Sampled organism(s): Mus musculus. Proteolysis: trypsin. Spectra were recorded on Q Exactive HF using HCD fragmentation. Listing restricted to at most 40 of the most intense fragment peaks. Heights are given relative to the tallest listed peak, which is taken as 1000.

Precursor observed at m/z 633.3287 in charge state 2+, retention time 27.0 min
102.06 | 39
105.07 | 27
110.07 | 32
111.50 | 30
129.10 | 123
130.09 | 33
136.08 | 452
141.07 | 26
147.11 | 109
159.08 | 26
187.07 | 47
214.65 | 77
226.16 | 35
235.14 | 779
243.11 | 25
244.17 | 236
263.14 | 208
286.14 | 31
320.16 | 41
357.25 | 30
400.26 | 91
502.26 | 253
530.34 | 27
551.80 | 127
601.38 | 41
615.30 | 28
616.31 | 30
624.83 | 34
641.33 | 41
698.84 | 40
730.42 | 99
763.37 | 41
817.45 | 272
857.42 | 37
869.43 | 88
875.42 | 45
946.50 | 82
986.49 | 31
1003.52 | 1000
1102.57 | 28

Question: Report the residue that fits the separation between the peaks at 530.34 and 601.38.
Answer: A difference of 71.04 is observed; it matches alanine (A), residue mass 71.04.

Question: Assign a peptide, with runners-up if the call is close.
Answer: YVGESEANIRK
Estimated confidence: 0.99

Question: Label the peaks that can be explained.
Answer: E immonium (102.06), y1-H2O (129.10), y1-NH3 (130.09), Y immonium (136.08), y1 (147.11), int(GE-CO) (159.08), int(GE) (187.07), a2 (235.14), b2 (263.14), int(VGE) (286.14), b3 (320.16), y9(2+) (502.26), y4 (530.34), y10(2+) (551.80), y5 (601.38), parent-NH3(2+) (624.83), y6 (730.42), y7 (817.45), y8 (946.50), y9-NH3 (986.49), y9 (1003.52), y10 (1102.57)

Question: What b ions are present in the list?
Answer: b2 and b3.